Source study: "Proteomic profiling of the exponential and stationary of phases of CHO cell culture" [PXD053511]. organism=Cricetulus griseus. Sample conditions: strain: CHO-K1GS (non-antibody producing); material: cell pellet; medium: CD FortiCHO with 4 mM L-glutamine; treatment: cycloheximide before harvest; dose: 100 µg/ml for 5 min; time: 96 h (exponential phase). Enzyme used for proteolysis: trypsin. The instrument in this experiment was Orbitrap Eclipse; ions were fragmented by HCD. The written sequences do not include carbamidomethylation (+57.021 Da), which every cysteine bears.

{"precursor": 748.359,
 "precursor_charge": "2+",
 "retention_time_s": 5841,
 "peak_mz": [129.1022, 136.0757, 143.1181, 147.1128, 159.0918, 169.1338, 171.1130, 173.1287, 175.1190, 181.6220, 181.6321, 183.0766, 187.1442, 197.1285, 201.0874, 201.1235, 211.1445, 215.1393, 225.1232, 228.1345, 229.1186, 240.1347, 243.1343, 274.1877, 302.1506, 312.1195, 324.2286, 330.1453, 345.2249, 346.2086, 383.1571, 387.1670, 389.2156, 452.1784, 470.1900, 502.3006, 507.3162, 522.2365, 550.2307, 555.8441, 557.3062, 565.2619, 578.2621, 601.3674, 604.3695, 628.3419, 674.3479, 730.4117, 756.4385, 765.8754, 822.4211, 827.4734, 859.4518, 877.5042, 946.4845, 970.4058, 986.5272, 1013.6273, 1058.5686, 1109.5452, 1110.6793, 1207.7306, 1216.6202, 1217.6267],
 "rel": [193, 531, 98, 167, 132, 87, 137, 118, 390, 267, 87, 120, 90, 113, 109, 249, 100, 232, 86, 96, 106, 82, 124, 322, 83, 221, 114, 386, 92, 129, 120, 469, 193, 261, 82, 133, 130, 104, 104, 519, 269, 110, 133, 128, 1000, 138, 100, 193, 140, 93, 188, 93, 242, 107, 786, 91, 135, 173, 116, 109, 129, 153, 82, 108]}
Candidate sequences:
  [Gln->pyro-Glu]-QFAGYSEEVLDVR | 99%
Modifications: cyclisation to pyroglutamate on the N-terminus; Cleavages seen: 10 of 12
Fragment annotation: 175.1190 [y1] | 274.1877 [y2] | 389.2156 [y3] | 502.3006 [y4] | 601.3674 [y5] | 730.4117 [y6] | 859.4518 [y7] | 946.4845 [y8] | 1109.5452 [y9] | 330.1453 [b3] | 387.1670 [b4] | 550.2307 [b5] | 302.1506 [a3] | 522.2365 [a5] | 136.0757 [Y immonium]